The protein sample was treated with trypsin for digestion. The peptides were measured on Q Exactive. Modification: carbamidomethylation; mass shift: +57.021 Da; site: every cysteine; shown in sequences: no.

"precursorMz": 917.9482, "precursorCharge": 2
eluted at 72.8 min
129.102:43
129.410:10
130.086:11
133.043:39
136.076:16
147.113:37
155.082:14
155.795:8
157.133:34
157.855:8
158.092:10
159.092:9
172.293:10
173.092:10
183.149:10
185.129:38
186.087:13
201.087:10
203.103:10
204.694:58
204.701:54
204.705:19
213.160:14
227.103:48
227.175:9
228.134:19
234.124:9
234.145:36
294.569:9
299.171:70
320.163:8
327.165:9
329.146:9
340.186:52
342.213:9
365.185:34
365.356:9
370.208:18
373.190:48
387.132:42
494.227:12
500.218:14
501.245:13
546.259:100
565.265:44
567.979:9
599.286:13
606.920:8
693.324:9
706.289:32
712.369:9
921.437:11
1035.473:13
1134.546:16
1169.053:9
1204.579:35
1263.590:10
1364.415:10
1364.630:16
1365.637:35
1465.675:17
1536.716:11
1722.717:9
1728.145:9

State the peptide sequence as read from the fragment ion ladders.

In neutral form, the 2+ precursor at m/z 917.9482 has a mass of 1833.882 Da.

y series from the C-terminal end, starting value H2O + H+ (19.018):
y1 147.113: +128.095 = K
y2 234.145: +87.032 = S
y3 365.185: +131.040 = M
y4 494.227: +129.042 = E
y5 565.265: +71.038 = A
y6 693.324: +128.059 = Q
y8 921.437: +228.113 = a gap consistent with D + L/I, or E + V, or M + P
y9 1035.473: +114.036 = N
y10 1134.546: +99.073 = V
y11 1263.590: +129.044 = E
y12 1364.630: +101.040 = T
y13 1465.675: +101.045 = T
y14 1536.716: +71.041 = A
Last y -> MH+ (whole peptide): 298.17 = a gap of unknown composition

Starting from a proton (1.007), the b series reads from the N-terminus:
b2 185.129: +184.122 = a gap consistent with A + L/I
b3 299.171: +114.042 = N
b4 370.208: +71.037 = A

What the steps support is [gap 184.122]NATTEVN[gap 228.113]QAEMSK; they leave the rest open.

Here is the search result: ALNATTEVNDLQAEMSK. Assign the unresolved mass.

Gap 184.122 -> AL (184.121)
Gap 228.113 -> DL (228.111)
The whole peptide comes to 1833.878 Da, against 1833.882 measured.

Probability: 0.99
Fragment assignments: 129.102 y1-H2O | 130.086 y1-NH3 | 147.113 y1 | 157.133 a2 | 185.129 b2 | 234.145 y2 | 299.171 b3 | 329.146 int. VND | 342.213 a4 | 365.185 y3 | 370.208 b4 | 494.227 y4 | 565.265 y5 | 693.324 y6 | 921.437 y8 | 1035.473 y9 | 1134.546 y10 | 1263.590 y11 | 1364.630 y12 | 1465.675 y13 | 1536.716 y14